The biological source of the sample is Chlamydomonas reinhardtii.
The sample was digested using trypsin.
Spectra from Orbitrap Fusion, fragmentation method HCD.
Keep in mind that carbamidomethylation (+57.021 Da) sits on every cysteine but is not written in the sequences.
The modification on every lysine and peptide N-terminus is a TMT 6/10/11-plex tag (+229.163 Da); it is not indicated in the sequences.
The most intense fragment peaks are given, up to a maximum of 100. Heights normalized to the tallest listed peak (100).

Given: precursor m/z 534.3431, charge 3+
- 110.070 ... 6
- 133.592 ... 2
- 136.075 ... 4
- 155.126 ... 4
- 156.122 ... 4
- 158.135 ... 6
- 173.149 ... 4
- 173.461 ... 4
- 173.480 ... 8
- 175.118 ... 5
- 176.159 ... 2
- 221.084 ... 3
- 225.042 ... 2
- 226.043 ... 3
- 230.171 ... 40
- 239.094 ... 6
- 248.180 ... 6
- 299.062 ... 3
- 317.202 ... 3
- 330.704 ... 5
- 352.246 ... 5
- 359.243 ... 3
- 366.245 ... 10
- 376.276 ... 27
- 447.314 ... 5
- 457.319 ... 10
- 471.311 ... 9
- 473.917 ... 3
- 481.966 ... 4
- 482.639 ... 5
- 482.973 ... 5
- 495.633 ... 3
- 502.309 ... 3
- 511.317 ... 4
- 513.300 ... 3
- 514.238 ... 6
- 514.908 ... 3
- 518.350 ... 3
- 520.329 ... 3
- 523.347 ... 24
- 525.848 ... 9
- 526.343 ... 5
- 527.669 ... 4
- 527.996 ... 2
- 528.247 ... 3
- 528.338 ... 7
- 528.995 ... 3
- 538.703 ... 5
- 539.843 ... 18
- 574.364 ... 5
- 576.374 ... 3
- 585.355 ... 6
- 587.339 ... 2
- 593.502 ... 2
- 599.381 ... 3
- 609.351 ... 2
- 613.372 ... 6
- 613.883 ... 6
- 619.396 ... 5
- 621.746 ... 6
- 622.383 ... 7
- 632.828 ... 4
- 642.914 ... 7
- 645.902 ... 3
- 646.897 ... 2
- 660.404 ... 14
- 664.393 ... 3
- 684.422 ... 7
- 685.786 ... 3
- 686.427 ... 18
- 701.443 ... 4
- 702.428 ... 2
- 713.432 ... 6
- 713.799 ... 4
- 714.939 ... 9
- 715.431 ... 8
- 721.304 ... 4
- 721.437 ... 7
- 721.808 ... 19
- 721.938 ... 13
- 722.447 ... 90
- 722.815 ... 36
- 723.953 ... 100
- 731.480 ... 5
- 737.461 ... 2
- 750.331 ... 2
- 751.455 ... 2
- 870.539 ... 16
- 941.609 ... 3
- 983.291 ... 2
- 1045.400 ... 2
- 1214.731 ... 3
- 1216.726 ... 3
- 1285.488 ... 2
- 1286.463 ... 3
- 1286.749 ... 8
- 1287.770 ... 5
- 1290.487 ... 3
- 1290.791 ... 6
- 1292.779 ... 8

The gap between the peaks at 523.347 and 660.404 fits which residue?
Delta = 137.057; match: histidine (H) (residue mass 137.059).

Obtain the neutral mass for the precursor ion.
Neutral mass: 1600.007 Da; formula: (m/z − 1.00728) × 3.

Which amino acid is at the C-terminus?
That is lysine (K).

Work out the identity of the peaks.
y1 +K (376.276), y2 +F (523.347), y3 +H (660.404), y3++ (330.704), y5 +PL (870.539), y7++ +GK (642.914), b1 +S (317.202), b3 +GK (731.480), b3++ (366.245), b5 +PL (941.609), b5++ (471.311), b6++ +H (539.843), b7++ +F (613.372), y1-NH3 (359.243), precursor-H2O+++ (528.338), imm H (110.070), whole tag (230.171)

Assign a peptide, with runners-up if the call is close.
#1 SGKPLHFK | 0.95

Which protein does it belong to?
Peptidyl-prolyl cis-trans isomerase (CHLRE_06g284900v5, A8J282), residues 98 to 105 (shared; other genes: 2).

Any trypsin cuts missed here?
Missed cleavages: none.